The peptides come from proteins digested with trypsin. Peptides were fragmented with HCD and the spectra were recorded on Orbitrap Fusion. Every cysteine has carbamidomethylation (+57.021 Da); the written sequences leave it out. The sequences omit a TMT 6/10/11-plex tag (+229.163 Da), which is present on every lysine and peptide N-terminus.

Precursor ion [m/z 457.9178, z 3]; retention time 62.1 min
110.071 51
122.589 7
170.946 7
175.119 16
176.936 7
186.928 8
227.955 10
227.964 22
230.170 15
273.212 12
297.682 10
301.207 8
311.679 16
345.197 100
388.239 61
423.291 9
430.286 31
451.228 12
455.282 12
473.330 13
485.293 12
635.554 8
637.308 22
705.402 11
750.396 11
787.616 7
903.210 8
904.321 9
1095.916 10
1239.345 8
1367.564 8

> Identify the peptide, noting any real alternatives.
ASPHIWFER, probability 0.99

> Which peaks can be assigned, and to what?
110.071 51 immonium H
122.589 7 unassigned
170.946 7 unassigned
175.119 16 y1
176.936 7 unassigned
186.928 8 unassigned
227.955 10 unassigned
227.964 22 unassigned
230.170 15 tag ion
273.212 12 a1
297.682 10 unassigned
301.207 8 b1
311.679 16 b4^2
345.197 100 unassigned
388.239 61 b2
423.291 9 unassigned
430.286 31 unassigned
451.228 12 y3
455.282 12 unassigned
473.330 13 unassigned
485.293 12 b3
635.554 8 unassigned
637.308 22 y4
705.402 11 unassigned
750.396 11 y5
787.616 7 unassigned
903.210 8 unassigned
904.321 9 unassigned
1095.916 10 unassigned
1239.345 8 unassigned
1367.564 8 unassigned